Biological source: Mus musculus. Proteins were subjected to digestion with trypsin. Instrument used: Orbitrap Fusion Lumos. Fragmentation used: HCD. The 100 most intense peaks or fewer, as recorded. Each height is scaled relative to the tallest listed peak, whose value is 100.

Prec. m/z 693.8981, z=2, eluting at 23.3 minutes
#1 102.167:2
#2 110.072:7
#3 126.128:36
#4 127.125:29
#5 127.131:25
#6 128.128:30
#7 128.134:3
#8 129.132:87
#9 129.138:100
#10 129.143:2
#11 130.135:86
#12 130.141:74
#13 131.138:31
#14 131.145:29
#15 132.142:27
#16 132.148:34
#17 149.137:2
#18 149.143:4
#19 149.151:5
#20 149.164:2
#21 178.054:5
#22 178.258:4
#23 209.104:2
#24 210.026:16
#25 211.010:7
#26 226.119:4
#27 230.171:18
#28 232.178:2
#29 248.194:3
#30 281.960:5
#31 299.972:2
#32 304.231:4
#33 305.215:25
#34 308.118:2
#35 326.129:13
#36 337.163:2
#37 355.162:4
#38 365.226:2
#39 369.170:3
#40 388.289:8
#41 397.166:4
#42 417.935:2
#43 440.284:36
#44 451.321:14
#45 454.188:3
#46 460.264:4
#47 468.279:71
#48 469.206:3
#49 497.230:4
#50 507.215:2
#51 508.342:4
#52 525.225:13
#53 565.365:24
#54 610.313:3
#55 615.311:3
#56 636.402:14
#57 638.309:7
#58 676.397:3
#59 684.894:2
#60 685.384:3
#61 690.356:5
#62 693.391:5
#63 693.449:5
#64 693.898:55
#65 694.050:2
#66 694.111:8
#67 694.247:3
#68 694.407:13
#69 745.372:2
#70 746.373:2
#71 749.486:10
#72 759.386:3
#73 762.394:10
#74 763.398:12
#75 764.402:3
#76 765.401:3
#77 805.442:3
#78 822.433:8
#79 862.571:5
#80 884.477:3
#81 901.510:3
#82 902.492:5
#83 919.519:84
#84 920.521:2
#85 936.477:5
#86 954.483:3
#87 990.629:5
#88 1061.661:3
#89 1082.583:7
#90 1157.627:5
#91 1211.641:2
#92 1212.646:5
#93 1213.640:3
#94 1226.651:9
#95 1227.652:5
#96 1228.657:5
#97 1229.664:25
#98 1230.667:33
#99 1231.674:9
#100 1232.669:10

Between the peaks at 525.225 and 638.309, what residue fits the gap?
Between the peaks lies a gap of 113.084, matching leucine or isoleucine (L/I), for which the residue mass is 113.084.

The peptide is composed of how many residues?
It has 12 residues.

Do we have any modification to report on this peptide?
Yes. Modification(s): a TMTpro tag on K12.

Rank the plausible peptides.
{"MGHAGAIIAGGK(tmtpro)": "very high, 99%"}

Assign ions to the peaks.
* 451.321 = y1 +K(tmtpro)
* 508.342 = y2 +G
* 565.365 = y3 +G
* 636.402 = y4 +A
* 749.486 = y5 +I
* 862.571 = y6 +I
* 990.629 = y8 +GA
* 1061.661 = y9 +A
* 326.129 = b3 +MGH
* 397.166 = b4 +A
* 454.188 = b5 +G
* 525.225 = b6 +A
* 638.309 = b7 +I
* 822.433 = b9 +IA
* 936.477 = b11 +GG
* 308.118 = b3-H2O
* 507.215 = b6-H2O
* 369.170 = a4
* 497.230 = a6
* 610.313 = a7
* 684.894 = precursor-H2O²⁺
* 685.384 = precursor-NH3²⁺
* 693.898 = precursor²⁺
* 337.163 = int(HAGA)
* 110.072 = immonium H
* 305.215 = intact tag
* 126.128 = reporter
* 127.125 = reporter
* 127.131 = reporter
* 128.128 = reporter
* 128.134 = reporter
* 129.132 = reporter
* 129.138 = reporter
* 129.143 = reporter
* 130.135 = reporter
* 130.141 = reporter
* 131.138 = reporter
* 131.145 = reporter
* 132.142 = reporter
* 132.148 = reporter

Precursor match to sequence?
Theoretical m/z = 693.8960, thus error = +3.1 ppm.

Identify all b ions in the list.
b3, b4, b5, b6, b7, b9 and b11.

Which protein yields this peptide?
Succinate--CoA ligase [ADP/GDP-forming] subunit alpha, mitochondrial (Suclg1, Q9WUM5), residues 297 to 308.

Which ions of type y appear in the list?
y1, y2, y3, y4, y5, y6, y8 and y9.